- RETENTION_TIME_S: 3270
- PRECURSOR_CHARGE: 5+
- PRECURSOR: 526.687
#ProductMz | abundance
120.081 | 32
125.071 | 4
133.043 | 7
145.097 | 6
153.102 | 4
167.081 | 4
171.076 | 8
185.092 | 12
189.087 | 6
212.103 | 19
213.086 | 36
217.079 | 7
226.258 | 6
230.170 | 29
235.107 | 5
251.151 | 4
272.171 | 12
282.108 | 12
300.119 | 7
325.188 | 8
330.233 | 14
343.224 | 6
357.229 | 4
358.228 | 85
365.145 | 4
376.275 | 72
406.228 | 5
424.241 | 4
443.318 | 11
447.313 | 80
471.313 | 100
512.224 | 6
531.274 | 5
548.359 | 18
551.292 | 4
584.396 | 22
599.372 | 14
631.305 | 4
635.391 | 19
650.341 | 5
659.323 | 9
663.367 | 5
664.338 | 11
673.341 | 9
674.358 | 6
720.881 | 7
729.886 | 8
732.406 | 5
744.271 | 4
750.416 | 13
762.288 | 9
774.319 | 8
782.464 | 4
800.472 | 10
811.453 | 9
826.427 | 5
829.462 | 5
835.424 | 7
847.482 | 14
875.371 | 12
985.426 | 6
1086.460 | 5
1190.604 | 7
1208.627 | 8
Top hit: [TMT6plex]-QLLTDFC[Carbamidomethyl]THLPNLPDSTAK[TMT6plex] (prob. 99%)
Mods: a TMT 6/10/11-plex tag on the N-terminus, carbamidomethylation on C7 and a TMT 6/10/11-plex tag on K19 | Chemical formula: C111[13C]8H191N27[15N]2O35S | Calculated monoisotopic mass: 2628.3987 Da | Share of listed intensity explained: 81% | Backbone bonds with an ion: 14 of 18 | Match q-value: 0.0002 | Organism: Homo sapiens | Observed mass: 2628.399 Da
Peaks accounted for: 376.275 is y1 | 447.313 is y2 | 548.359 is y3 | 635.391 is y4 | 750.416 is y5 | 847.482 is y6 | 424.241 is y6(2+) | 358.228 is b1 | 471.313 is b2 | 584.396 is b3 | 800.472 is b5 | 1208.627 is b8 | 673.341 is b9(2+) | 729.886 is b10(2+) | 835.424 is b12(2+) | 732.406 is y5-H2O | 829.462 is y6-H2O | 782.464 is b5-H2O | 1190.604 is b8-H2O | 664.338 is b9-H2O(2+) | 720.881 is b10-H2O(2+) | 826.427 is b12-H2O(2+) | 330.233 is a1 | 443.318 is a2 | 171.076 is int. ST-H2O | 185.092 is int. PD-CO | 189.087 is int. ST | 212.103 is int. PN | 213.086 is int. PD | 251.151 is int. HL | 282.108 is int. PDS-H2O | 300.119 is int. PDS | 325.188 is int. LPN | 512.224 is int. C[Carbamidomethyl]THL | 120.081 is imm F | 133.043 is imm C(cam) | 230.170 is cleaved tag

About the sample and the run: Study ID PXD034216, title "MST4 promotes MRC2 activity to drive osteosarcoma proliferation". The specimen is from Homo sapiens. Conditions of this sample: strain: SaOS-2; material: osteosarcoma cells; tmt mix: MST4 overexpression and empty vector control, three replicates each. The digest was prepared with trypsin. Run on Orbitrap Fusion, fragmented with HCD.